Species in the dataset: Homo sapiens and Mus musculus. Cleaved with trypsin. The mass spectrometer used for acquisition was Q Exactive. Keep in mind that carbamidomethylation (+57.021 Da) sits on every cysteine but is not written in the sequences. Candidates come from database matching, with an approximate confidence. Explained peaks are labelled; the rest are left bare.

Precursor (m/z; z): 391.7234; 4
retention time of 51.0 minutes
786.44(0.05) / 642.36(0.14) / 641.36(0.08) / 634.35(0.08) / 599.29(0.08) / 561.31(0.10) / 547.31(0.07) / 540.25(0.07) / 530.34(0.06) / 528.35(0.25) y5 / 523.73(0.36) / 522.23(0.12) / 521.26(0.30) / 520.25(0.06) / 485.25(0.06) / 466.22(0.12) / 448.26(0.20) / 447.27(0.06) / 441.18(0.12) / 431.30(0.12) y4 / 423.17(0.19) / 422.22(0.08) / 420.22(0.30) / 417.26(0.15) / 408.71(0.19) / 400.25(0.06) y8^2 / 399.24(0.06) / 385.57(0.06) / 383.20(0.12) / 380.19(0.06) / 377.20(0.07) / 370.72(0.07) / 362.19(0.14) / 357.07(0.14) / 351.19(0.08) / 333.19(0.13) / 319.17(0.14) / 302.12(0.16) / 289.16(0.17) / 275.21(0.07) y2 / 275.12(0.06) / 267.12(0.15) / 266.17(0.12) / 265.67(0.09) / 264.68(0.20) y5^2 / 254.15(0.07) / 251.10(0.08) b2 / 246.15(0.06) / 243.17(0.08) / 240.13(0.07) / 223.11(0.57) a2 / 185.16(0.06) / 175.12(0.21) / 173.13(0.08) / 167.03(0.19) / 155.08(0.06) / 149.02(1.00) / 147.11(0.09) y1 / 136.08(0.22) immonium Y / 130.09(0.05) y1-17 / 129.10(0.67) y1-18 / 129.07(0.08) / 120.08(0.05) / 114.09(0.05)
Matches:
* SYEKEKASLPGVKK 90%
Mods: none; Chemical formula: C70H118N18O22; Intensity explained: 25%; Bonds covered: 6 of 13; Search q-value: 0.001; Order not shown by the fragments: S1-Y2, E3-K6, A7-L9, G11-V12
Probable second peptide in the scan: IREIELKNR (3+, m/z 390.90): 175.12 is y1; 289.16 is y2; 399.24 is b3; 417.26 is y3; 530.34 is y4; 641.36 is b5